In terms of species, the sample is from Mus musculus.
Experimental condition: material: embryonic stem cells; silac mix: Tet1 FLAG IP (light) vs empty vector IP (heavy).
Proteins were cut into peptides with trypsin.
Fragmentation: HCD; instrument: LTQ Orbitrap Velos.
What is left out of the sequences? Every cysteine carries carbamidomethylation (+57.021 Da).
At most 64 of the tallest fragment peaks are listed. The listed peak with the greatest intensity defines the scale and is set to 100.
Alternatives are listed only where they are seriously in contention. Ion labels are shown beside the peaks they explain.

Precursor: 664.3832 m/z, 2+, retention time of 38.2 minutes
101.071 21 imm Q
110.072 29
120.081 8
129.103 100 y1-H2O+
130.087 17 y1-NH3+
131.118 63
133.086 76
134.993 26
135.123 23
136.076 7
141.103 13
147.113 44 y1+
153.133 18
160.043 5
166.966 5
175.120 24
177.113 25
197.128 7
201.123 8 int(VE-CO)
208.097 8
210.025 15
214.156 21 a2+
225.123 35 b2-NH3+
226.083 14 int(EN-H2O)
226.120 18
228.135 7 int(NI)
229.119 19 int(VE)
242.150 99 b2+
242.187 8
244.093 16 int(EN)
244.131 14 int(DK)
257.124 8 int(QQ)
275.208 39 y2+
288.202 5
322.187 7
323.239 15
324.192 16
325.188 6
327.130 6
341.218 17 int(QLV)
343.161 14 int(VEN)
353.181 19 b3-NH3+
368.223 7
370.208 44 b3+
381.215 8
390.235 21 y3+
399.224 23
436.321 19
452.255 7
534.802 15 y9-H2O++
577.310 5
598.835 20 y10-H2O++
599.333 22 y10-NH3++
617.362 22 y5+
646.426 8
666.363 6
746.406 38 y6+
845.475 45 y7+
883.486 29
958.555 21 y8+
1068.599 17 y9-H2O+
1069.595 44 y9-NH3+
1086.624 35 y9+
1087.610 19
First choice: LQQLVENIDKK
Chance of being right: 99%
Formula: C58H102N16O19
Monoisotopic mass: 1326.7507 Da
Precursor mass error: +0.9 ppm
Observed mass: 1326.752 Da